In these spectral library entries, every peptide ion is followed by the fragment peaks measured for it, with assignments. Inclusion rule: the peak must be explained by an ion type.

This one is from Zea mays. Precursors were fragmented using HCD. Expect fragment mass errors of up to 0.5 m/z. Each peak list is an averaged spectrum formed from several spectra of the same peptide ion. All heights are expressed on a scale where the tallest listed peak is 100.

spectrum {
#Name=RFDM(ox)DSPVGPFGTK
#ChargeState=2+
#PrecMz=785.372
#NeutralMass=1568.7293
peak_mz	rel_int	assignment
276.25	20	a2
287.22	19	b2-NH3 or y3-H2O
305.25	99	y3
419.29	98	b3
452.39	21	y4
549.35	88	y5
681.36	72	b5
750.33	18	b6-H2O
776.73	100	parent-H2O^2+
802.53	57	y8
872.55	75	y9-NH3
889.57	89	y9
964.52	80	b8
}
ID confidence: 99%

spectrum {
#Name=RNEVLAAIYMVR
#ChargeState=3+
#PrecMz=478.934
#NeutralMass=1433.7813
peak_mz	rel_int	assignment
129.13	13	a1
136.03	24	imm Y
157.08	16	y1-H2O
175.11	31	y1
257.16	10	y2-NH3
274.15	12	y2
372.22	7	a3
383.18	5	b3-NH3
388.35	6	y3-NH3
400.25	38	b3
401.22	5	b3 13C
405.27	29	y3
406.28	6	y3 13C
471.28	6	a4
499.32	47	b4
500.28	6	b4 13C
551.38	6	y4-NH3
568.32	100	y4
569.34	21	y4 13C
584.39	19	a5
612.43	46	b5
613.40	8	b5 13C
681.45	34	y5
682.40	10	y5 13C
683.44	50	b6
684.43	13	b6 13C
752.48	32	y6
753.52	8	y6 13C
754.52	63	b7
755.50	13	b7 13C
823.53	25	y7
824.49	7	y7 13C
867.59	11	b8
}
ID confidence: 99%

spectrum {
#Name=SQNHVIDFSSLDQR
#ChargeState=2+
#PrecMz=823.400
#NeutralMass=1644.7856
peak_mz	rel_int	assignment
175.24	61	y1
199.23	16	b2-NH3
216.19	14	b2
286.17	14	y2-NH3
303.23	92	y2
312.20	19	b3-H2O
330.15	20	b3
439.29	36	a4
467.32	42	b4
468.20	14	b4 13C
538.38	33	a5
566.30	63	b5
567.45	14	b5 13C
679.46	26	b6
705.51	16	y6
716.08	15	y12^2+
794.40	20	b7
852.50	50	y7
853.53	19	y7 13C
949.53	12	y8-H2O
967.53	45	y8
968.46	24	y8 13C
1080.58	100	y9
1081.56	62	y9 13C
1179.67	31	y10
1180.75	20	y10 13C
}
ID confidence: 99%

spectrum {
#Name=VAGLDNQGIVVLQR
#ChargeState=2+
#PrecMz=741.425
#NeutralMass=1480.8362
peak_mz	rel_int	assignment
341.24	10	b4
456.36	7	b5
515.43	40	y4
614.51	60	y5
615.47	16	y5 13C
784.62	100	y7
785.63	33	y7 13C
895.63	11	y8-NH3
912.66	28	y8
913.66	12	y8 13C
1009.70	7	y9-NH3
1026.70	38	y9
1027.71	17	y9 13C
1124.67	9	y10-NH3
1141.71	55	y10
1142.71	25	y10 13C
1311.82	13	y12
1312.81	8	y12 13C
}
ID confidence: 99%

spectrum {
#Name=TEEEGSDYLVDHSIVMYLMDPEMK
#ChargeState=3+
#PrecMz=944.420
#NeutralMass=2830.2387
peak_mz	rel_int	assignment
147.11	7	y1
203.15	67	a2
213.13	13	b2-H2O
231.16	54	b2
278.21	28	y2
342.17	10	b3-H2O
360.19	15	b3
486.35	6	y4-H2O
504.36	100	y4
505.30	22	y4 13C
619.47	13	y5
750.46	20	y6
751.41	7	y6 13C
863.54	19	y7
864.58	8	y7 13C
1024.48	6	b9
1026.56	21	y8
1027.62	10	y8 13C
1042.80	10	y17^2+
1143.84	7	y19^2+
1157.61	16	y9
1158.58	11	y9 13C
1172.42	22	y20^2+
1236.55	6	y21^2+
1256.67	15	y10
1257.65	11	y10 13C
1292.41	8	y22-H2O^2+
1301.38	20	y22^2+
1369.78	5	y11
1456.79	8	y12
1457.78	7	y12 13C
1593.91	7	y13
1708.86	6	y14
1709.87	6	y14 13C
}
ID confidence: 99%